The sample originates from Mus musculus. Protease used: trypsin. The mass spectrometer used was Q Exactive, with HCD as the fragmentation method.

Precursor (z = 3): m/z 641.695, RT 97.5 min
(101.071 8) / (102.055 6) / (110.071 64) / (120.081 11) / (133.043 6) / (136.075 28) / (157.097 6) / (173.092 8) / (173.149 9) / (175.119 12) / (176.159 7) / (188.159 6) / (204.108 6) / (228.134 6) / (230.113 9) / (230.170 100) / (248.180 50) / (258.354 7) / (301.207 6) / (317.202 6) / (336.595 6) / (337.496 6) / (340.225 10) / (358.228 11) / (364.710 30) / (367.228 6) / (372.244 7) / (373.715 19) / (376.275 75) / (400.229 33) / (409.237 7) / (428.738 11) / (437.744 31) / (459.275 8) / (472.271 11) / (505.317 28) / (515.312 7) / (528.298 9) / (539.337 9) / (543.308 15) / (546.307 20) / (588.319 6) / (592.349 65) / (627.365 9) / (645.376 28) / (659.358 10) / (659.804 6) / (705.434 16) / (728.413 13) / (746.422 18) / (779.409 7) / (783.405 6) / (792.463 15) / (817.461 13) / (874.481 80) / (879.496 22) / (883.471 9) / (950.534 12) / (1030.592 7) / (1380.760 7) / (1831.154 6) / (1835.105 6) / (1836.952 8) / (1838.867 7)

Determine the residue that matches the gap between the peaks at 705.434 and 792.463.
A residue mass of 87.032, that of serine (S), matches the observed gap of 87.029.

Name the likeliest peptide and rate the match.
[TMT6plex]-AASSVTAGVASSLSEK[TMT6plex], 99%

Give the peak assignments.
376.275 y1 +K[TMT6plex], 505.317 y2 +E, 592.349 y3 +S, 705.434 y4 +L, 792.463 y5 +S, 879.496 y6 +S, 950.534 y7 +A, 301.207 b1 +[TMT6plex]-A, 372.244 b2 +A, 459.275 b3 +S, 546.307 b4 +S, 645.376 b5 +V, 746.422 b6 +T, 817.461 b7 +A, 874.481 b8 +G, 528.298 b4-H2O, 627.365 b5-H2O, 728.413 b6-H2O, 157.097 GV internal, 173.092 TA internal, 228.134 AGV internal, 230.113 TAG internal, 102.055 immonium E, 230.170 cleaved tag

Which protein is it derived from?
Protein NEDD1 (Nedd1, P33215), residues 555 to 570.